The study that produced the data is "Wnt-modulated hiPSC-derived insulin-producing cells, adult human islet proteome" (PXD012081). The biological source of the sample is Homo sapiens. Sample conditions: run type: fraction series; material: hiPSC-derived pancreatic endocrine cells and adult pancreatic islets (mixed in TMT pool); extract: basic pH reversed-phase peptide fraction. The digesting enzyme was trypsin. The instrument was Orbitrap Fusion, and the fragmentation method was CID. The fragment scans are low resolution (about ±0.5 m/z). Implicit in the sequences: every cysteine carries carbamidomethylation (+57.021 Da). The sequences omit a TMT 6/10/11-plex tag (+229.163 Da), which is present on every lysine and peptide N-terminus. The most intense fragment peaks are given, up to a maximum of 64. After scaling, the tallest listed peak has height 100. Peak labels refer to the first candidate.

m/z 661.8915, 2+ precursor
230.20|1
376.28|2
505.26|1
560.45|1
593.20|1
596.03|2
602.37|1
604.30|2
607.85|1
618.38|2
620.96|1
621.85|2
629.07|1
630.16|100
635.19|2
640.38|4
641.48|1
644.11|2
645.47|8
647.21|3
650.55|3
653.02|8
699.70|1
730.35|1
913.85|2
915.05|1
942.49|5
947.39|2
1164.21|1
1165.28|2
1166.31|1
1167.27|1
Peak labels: 376.28 y1 +K, 653.02 precursor-H2O(2+)
Proposed sequence: M(+15.99)SQLIEK
Confidence: 90%
Formula: C52[13C]8H105N11[15N]2O17S
Theoretical neutral mass: 1321.7681 Da
Precursor error: +0.2 ppm
Cleavages seen: 1 of 6
From protein: DDB1- and CUL4-associated factor 1 (DCAF1, Q9Y4B6)
Protein positions: 38-44
Protein's organism: Homo sapiens